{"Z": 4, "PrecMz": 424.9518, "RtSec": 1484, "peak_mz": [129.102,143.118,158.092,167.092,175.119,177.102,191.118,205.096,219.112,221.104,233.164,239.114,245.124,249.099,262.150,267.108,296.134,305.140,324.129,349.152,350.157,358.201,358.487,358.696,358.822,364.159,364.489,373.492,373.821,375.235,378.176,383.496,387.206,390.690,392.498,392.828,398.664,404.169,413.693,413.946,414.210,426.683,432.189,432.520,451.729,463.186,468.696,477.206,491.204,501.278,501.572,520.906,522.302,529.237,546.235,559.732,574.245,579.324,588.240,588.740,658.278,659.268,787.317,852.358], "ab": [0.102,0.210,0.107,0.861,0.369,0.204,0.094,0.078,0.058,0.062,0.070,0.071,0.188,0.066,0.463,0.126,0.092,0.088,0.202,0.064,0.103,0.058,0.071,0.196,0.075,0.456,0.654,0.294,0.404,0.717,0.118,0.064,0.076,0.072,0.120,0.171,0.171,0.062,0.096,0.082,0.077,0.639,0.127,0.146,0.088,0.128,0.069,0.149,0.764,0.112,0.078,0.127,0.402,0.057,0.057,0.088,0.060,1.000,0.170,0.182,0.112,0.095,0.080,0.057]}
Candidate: [Carbamidomethyl]-HEERQDEHGFISR (0.45); or H[Carbamidomethyl]EERQDEHGFISR (0.25); or HEE[Carbamidomethyl]RQDEHGFISR (0.05); or HE[Carbamidomethyl]ERQDEHGFISR (0.05)
Same sequence; the site is what is uncertain.
Protein match: Alpha-crystallin B chain (CRYAB, P02511); Residues: 104-116; Species: Homo sapiens; Precursor neutral mass: 1695.778 Da
Ion assignments (first sequence):
ion	m/z
y1-NH3	158.092
a1	167.092
y1	175.119
GF-CO internal	177.102
GF internal	205.096
EH-CO internal	239.114
y2-NH3	245.124
EH-H2O internal	249.099
y2	262.150
EH internal	267.108
a2	296.134
b4^2+	305.140
b2	324.129
y6^2+	358.696
b8^3+	373.492
y3	375.235
b9^3+	392.498
b9^3+ isotope	392.828
y7-H2O^2+	414.210
b6^2+	426.683
b7^2+	491.204
y12^3+	501.572
y4	522.302
ERQD internal	529.237
b8^2+	559.732
y5	579.324
b9^2+	588.240
b9^2+ isotope	588.740
b6	852.358

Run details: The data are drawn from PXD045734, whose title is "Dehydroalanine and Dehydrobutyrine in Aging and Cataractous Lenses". The sample is from Homo sapiens. Conditions of this sample: material: lens fiber cells; extract: urea-insoluble fraction; lens region: inner nucleus. Peptides were generated by digestion with trypsin. MS instrument: Q Exactive | fragmentation: HCD.